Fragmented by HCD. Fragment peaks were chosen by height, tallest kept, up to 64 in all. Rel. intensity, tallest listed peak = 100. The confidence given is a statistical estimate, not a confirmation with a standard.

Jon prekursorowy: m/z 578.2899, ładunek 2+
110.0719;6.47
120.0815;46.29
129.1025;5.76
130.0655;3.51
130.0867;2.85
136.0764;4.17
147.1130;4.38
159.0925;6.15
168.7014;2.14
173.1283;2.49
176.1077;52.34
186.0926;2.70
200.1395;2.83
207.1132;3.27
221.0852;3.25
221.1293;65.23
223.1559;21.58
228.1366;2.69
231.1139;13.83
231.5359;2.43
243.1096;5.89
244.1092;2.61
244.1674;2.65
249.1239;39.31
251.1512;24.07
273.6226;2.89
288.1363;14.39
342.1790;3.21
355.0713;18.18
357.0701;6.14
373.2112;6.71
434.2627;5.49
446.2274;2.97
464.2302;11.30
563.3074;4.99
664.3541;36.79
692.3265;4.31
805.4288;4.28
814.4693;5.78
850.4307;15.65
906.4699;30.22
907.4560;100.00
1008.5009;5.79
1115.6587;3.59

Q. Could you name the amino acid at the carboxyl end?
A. It is lysine (K).

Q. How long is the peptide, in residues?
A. Residue count: 10.

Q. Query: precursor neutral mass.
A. M = (m/z − 1.00728) × 2 = 1154.565 Da.

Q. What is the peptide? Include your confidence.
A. FTGWTETSVK
Confidence: 0.99

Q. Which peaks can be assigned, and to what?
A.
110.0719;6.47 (?)
120.0815;46.29 (immonium F)
129.1025;5.76 (y1-H2O)
130.0655;3.51 (?)
130.0867;2.85 (y1-NH3)
136.0764;4.17 (?)
147.1130;4.38 (y1)
159.0925;6.15 (immonium W)
168.7014;2.14 (?)
173.1283;2.49 (?)
176.1077;52.34 (?)
186.0926;2.70 (?)
200.1395;2.83 (?)
207.1132;3.27 (?)
221.0852;3.25 (?)
221.1293;65.23 (a2)
223.1559;21.58 (?)
228.1366;2.69 (?)
231.1139;13.83 (b2-H2O)
231.5359;2.43 (?)
243.1096;5.89 (?)
244.1092;2.61 (int GW)
244.1674;2.65 (?)
249.1239;39.31 (b2)
251.1512;24.07 (?)
273.6226;2.89 (?)
288.1363;14.39 (b3-H2O)
342.1790;3.21 (?)
355.0713;18.18 (?)
357.0701;6.14 (?)
373.2112;6.71 (?)
434.2627;5.49 (y4)
446.2274;2.97 (?)
464.2302;11.30 (?)
563.3074;4.99 (y5)
664.3541;36.79 (y6)
692.3265;4.31 (?)
805.4288;4.28 (?)
814.4693;5.78 (?)
850.4307;15.65 (y7)
906.4699;30.22 (?)
907.4560;100.00 (y8)
1008.5009;5.79 (y9)
1115.6587;3.59 (?)

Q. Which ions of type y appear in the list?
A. y1, y4, y5, y6, y7, y8 and y9.

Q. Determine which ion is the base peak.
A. Assignment for m/z 907.4560: y8, i.e. the last 8 residues (GWTETSVK), charge 1+.

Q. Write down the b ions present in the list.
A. b2.